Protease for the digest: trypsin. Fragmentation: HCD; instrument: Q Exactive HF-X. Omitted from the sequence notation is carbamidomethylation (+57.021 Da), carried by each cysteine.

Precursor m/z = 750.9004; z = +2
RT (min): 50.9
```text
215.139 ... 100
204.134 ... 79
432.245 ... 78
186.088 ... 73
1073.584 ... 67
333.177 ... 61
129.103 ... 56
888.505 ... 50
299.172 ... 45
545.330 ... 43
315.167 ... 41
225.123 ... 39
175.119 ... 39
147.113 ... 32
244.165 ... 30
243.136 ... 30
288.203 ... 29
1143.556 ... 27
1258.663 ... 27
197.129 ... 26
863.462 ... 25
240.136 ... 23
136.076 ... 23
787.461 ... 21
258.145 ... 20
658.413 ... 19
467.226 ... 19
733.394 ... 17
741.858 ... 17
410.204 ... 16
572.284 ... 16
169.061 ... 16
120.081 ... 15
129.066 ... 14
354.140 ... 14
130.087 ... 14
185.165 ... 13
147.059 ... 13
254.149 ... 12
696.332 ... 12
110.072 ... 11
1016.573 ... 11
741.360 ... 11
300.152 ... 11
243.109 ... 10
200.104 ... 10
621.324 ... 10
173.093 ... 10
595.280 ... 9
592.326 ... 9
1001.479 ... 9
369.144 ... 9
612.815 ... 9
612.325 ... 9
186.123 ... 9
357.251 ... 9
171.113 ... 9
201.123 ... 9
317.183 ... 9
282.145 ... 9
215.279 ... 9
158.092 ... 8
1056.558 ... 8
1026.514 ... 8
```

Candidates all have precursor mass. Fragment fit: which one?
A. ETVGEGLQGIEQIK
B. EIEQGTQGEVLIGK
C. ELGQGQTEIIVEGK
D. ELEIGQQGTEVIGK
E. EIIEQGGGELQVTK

Answer C: ELGQGQTEIIVEGK.

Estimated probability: 0.99
Peaks accounted for:
y1 147.113
y2 204.134
y3 333.177
y4 432.245
y5 545.330
y6 658.413
y7 787.461
y8 888.505
y10 1073.584
y12 1258.663
b2 243.136
b3 300.152
y1-H2O 129.103
y1-NH3 130.087
y2-H2O 186.123
y3-H2O 315.167
y10-NH3 1056.558
y11-H2O(2+) 592.326
y12-NH3(2+) 621.324
b2-H2O 225.123
b3-H2O 282.145
b4-H2O 410.204
b5-H2O 467.226
b6-H2O 595.280
b7-H2O 696.332
a2 215.139
int GQ-CO 158.092
int LG 171.113
int GQ 186.088
int GQG 243.109
int LGQ 299.172